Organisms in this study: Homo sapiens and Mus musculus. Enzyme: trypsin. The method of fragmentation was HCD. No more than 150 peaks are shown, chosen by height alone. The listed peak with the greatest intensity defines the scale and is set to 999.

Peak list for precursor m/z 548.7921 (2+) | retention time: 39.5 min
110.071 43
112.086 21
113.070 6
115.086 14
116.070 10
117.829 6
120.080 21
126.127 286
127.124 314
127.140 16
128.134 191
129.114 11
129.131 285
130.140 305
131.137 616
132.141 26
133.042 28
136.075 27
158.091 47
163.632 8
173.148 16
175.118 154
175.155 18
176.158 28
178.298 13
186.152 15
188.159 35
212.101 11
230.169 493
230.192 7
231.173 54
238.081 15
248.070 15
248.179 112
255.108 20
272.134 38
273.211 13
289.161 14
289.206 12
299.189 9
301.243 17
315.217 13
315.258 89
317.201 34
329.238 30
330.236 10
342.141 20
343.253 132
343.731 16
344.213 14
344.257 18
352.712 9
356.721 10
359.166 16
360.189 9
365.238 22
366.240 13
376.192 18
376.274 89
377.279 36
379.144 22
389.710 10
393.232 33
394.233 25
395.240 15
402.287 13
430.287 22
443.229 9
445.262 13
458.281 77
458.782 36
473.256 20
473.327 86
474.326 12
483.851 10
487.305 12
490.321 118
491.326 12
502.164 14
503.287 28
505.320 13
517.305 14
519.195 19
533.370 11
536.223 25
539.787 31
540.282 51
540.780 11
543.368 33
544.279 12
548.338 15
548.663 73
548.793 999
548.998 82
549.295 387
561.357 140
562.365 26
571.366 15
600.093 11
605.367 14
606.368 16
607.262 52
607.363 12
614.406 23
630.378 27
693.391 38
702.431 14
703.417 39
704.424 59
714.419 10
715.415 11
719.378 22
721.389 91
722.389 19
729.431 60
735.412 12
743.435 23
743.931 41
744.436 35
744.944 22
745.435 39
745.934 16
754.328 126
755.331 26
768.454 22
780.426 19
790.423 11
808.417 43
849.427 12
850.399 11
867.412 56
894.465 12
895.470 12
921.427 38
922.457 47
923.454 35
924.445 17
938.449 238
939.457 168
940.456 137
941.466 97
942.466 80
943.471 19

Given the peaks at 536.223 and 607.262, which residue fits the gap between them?
gap=71.039; residue=alanine (A); residue mass=71.037

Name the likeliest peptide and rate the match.
[+229.1629]-LFAC[+57.0215]SNR (very strong)

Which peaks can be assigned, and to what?
y1	175.118
y2	289.161
y3	376.192
y4	536.223
y5	607.262
y6	754.328
b1	343.253
b2	490.321
b3	561.357
b4	721.389
b5	808.417
b6	922.457
y1-NH3	158.091
y2-NH3	272.134
y3-NH3	359.166
y4-NH3	519.195
a1	315.258
a4	693.391
a5	780.426
a6	894.465
prec-H2O++	539.787
prec-NH3++	540.282
prec++	548.793
internal FAC[+57.0215]	379.144
Imm-R-NH3	112.086
Imm-F	120.080
Imm-R	129.114
Imm-C(cam)	133.042
intact tag	230.169
tag reporter	126.127
tag reporter	127.124
tag reporter	128.134
tag reporter	129.131
tag reporter	130.140
tag reporter	131.137
tag reporter iso1	132.141
intact tag iso1	231.173
b1 iso1	344.257
b2 iso1	491.326
prec-NH3++ iso1	540.780
prec++ iso1	549.295
b3 iso1	562.365
b4 iso1	722.389
y6 iso1	755.331
a6 iso1	895.470
b6 iso1	923.454

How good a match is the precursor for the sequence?
The calculated m/z equals 548.7922; accordingly, the error equals -0.1 ppm.

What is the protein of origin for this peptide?
Gelsolin (Gsn, P13020, Mus musculus), residues 667 to 673.

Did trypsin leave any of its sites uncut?
Missed sites: 0.